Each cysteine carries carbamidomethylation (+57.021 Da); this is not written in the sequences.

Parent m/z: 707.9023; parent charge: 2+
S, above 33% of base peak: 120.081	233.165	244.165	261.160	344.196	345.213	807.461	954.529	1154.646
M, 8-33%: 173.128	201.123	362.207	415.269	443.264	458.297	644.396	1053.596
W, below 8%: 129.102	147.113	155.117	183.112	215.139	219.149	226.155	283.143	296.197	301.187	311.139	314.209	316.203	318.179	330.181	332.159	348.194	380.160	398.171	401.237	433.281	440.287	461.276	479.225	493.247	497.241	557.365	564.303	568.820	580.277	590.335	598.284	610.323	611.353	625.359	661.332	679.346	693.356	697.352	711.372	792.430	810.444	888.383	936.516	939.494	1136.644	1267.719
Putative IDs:
* FLTVFYSVITPK [0.99]
Mods: none; Elemental formula: C71H107N13O17; Calculated monoisotopic mass: 1413.7908 Da; Bonds covered: 11 of 11
Fragment assignments: 120.081 is imm F | 129.102 is y1-H2O | 147.113 is y1 | 173.128 is int TV-CO | 183.112 is int TV-H2O | 201.123 is int TV | 215.139 is int LT | 226.155 is y2-H2O | 233.165 is a2 | 244.165 is y2 | 261.160 is b2 | 283.143 is int FY-CO | 296.197 is int LTV-H2O | 311.139 is int FY | 314.209 is int LTV | 330.181 is int TVF-H2O | 344.196 is b3-H2O | 345.213 is y3 | 348.194 is int TVF | 362.207 is b3 | 380.160 is int FYS-H2O | 398.171 is int FYS | 401.237 is int SVIT | 433.281 is a4 | 440.287 is y4-H2O | 443.264 is b4-H2O | 458.297 is y4 | 461.276 is b4 | 497.241 is int VFYS | 557.365 is y5 | 568.820 is y10-H2O²⁺ | 590.335 is b5-H2O | 625.359 is y11-H2O²⁺ | 644.396 is y6 | 807.461 is y7 | 936.516 is y8-H2O | 939.494 is b8-H2O | 954.529 is y8 | 1053.596 is y9 | 1136.644 is y10-H2O | 1154.646 is y10 | 1267.719 is y11

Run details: Recorded for this sample: run type: standard. Fragment ions were generated by HCD. Sample: chemically synthesised peptides.